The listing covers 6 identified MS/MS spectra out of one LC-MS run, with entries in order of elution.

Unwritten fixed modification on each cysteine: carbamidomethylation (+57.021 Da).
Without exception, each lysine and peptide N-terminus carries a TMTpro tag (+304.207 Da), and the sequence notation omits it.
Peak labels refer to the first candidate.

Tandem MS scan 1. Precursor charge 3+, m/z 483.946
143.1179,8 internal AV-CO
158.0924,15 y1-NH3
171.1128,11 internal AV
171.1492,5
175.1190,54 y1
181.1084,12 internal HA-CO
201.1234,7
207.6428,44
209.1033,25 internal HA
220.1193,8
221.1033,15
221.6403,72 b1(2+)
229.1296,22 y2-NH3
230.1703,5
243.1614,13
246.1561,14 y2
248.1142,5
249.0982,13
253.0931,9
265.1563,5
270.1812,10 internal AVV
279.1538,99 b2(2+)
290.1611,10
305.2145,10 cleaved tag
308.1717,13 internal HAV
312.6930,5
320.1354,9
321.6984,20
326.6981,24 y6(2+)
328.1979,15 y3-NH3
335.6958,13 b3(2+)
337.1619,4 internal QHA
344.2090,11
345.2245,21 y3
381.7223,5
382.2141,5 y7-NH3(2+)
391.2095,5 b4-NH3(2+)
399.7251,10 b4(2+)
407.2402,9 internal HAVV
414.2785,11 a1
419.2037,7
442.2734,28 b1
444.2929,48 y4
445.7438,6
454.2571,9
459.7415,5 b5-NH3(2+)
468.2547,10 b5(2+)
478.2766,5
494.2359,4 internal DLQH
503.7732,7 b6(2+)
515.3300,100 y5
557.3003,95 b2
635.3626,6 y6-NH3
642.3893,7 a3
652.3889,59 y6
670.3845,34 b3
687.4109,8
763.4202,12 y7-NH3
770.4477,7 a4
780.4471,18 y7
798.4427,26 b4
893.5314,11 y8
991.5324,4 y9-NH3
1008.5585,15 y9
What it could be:
#1 HDLQHAVVAR (prob. 0.99)
Elemental formula: C57[13C]7H105N19[15N]2O17; Organism: Rattus norvegicus

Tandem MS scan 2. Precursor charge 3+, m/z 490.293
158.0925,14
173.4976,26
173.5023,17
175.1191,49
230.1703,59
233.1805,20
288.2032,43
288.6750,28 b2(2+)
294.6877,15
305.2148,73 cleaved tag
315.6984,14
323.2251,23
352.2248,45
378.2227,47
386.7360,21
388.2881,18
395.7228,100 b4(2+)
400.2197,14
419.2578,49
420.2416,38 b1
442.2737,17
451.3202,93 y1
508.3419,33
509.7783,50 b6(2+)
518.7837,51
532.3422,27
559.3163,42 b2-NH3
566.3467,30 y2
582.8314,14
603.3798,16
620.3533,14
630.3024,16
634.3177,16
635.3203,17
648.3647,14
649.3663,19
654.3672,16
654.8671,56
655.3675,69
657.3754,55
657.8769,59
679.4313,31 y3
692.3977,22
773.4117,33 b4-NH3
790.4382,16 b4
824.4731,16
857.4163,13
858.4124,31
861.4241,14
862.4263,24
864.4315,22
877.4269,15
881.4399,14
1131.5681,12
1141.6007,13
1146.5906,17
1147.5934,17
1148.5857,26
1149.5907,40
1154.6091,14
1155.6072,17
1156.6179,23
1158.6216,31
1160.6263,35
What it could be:
#1 DRVDLDK (prob. 0.95)
Elemental formula: C51[13C]14H111N13[15N]4O20; Organism: Rattus norvegicus

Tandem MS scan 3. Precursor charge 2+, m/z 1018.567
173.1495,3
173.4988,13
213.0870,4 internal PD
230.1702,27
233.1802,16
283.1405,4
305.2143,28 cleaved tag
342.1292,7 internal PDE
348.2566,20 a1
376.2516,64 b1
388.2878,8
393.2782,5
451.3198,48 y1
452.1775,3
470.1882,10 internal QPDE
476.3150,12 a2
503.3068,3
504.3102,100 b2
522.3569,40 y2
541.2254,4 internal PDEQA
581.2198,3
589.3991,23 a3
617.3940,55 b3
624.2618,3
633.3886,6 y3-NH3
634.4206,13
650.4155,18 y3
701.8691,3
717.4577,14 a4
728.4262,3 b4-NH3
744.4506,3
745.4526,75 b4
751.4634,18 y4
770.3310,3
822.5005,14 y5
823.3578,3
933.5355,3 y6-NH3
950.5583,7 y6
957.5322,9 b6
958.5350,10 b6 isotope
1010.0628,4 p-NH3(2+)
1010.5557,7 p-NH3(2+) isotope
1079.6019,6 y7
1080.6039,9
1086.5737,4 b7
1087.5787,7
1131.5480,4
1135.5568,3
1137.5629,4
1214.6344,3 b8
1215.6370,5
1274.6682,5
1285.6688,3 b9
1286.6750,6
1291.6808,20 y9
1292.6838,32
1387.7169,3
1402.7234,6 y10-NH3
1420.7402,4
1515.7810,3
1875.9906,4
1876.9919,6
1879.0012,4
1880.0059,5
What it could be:
#1 AQIQPDEQATQAK (prob. 0.99)
Elemental formula: C75[13C]14H148N20[15N]4O29; Organism: Rattus norvegicus

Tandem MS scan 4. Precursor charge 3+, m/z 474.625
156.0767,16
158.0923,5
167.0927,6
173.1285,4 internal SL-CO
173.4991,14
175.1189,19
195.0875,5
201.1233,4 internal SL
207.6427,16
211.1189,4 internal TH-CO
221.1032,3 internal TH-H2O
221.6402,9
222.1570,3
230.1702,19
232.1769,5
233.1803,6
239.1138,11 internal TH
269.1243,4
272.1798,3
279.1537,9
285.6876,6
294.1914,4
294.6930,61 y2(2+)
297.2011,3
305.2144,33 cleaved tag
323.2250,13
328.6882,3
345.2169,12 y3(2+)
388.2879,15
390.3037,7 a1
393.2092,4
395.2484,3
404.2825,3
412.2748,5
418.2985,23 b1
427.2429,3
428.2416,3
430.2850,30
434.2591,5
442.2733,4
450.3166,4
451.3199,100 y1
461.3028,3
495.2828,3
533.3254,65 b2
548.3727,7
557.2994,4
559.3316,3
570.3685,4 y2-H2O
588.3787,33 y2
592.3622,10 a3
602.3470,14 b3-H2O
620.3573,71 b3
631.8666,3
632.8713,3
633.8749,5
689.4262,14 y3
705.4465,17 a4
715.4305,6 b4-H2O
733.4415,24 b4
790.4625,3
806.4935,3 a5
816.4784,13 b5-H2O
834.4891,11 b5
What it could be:
#1 LDSLTHK (prob. 0.99)
Elemental formula: C51[13C]14H110N12[15N]4O18; Organism: Rattus norvegicus

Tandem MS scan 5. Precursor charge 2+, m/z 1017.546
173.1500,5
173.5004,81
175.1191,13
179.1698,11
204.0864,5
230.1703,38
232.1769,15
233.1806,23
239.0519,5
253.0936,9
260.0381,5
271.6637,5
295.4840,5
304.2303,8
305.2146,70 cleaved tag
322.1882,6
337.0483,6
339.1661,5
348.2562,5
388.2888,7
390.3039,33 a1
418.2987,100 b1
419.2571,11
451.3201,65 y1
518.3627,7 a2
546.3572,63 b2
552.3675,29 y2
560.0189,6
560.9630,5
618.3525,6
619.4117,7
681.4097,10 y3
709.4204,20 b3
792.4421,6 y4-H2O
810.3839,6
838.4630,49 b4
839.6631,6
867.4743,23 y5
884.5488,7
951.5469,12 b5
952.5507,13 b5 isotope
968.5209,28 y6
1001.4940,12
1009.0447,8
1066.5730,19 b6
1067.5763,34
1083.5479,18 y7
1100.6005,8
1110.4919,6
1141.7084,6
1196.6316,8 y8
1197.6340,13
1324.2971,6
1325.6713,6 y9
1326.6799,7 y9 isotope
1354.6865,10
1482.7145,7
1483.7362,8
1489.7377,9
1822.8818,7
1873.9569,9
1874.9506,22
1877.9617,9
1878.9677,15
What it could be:
#1 LQYEIDTGEETK (prob. 0.99)
Elemental formula: C77[13C]14H146N16[15N]4O31; Organism: Rattus norvegicus

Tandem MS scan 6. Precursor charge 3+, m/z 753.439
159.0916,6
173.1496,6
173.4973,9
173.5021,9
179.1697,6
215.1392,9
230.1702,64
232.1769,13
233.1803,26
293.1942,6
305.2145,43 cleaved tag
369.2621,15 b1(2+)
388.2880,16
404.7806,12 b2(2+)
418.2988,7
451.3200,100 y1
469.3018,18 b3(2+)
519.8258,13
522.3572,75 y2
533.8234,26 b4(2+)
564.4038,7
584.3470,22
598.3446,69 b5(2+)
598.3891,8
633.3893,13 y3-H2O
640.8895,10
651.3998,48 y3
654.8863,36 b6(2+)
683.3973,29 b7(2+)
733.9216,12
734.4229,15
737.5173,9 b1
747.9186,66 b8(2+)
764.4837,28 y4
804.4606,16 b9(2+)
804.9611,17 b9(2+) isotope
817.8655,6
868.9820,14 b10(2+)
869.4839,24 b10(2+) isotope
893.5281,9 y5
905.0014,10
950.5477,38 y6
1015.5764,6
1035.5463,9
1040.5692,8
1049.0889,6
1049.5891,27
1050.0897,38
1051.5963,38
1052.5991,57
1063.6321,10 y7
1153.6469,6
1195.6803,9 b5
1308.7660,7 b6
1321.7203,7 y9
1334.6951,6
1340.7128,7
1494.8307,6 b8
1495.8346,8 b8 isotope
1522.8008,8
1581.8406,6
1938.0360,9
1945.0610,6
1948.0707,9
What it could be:
#1 KAEEELGELEAK (prob. 0.99)
Elemental formula: C81[13C]21H171N17[15N]6O32; Organism: Rattus norvegicus

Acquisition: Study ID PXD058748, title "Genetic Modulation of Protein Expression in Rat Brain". The sample derives from Rattus norvegicus. Sample details: material: whole brain. enzyme=trypsin. Acquired on Orbitrap Fusion with HCD.